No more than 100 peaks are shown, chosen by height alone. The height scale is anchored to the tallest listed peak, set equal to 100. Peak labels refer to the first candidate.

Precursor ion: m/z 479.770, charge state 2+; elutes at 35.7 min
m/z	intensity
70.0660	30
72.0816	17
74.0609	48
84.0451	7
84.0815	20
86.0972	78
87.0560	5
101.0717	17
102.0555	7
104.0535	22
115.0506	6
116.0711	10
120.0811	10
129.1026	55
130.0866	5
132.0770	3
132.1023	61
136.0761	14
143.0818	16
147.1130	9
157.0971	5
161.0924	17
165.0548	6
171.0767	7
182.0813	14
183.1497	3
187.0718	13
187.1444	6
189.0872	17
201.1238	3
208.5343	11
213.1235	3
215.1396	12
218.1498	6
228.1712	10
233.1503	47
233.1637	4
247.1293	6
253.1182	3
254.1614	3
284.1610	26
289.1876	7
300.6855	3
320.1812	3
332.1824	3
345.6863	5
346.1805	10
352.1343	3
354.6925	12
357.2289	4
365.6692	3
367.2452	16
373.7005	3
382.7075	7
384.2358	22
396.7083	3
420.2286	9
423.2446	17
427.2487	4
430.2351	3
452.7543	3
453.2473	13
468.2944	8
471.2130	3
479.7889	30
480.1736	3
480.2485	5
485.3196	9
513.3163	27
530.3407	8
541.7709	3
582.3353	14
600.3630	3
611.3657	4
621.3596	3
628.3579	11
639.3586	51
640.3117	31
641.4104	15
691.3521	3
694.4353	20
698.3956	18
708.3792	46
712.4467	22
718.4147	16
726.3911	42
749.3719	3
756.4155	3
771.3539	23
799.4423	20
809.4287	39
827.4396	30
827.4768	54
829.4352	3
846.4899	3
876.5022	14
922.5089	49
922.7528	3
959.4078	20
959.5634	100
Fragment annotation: 132.1023 [y1 +L]; 233.1503 [y2 +T]; 320.1812 [y3 +S]; 254.1614 [b2 +RP]; 367.2452 [b3 +I]; 468.2944 [b4 +T]; 582.3353 [b5 +N]; 639.3586 [b6 +G]; 726.3911 [b7 +S]; 827.4396 [b8 +T]; 215.1396 [y2-H2O]; 708.3792 [b7-H2O]; 354.6925 [b7-H2O 2+]; 809.4287 [b8-H2O]; 611.3657 [a6]; 698.3956 [a7]; 799.4423 [a8]; 70.0660 [imm P]; 74.0609 [imm T]; 86.0972 [imm L/I]; 87.0560 [imm N]
Match: RPITNGSTL, 0.99
Modified residues: none | Theoretical neutral mass: 957.5243 Da | Bonds covered: 7 of 8 | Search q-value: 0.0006 | Species: Homo sapiens | Measured neutral mass: 957.525 Da
Likely interfering peptide: STMGYMAAK, 2+, precursor 480.22. Ions: 147.1130 [y1]; 189.0872 [b2]; 218.1498 [y2]; 289.1876 [y3]; 420.2286 [y4]; 640.3117 [y6]; 771.3539 [y7]

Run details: This one is from Homo sapiens. Recorded for this sample: material: ovarian tumor tissue; clinical group: high-grade serous ovarian carcinoma; extract: MHC class I immunoprecipitated peptides (W6/32). The samples were not digested with a protease. Measured on Q Exactive HF.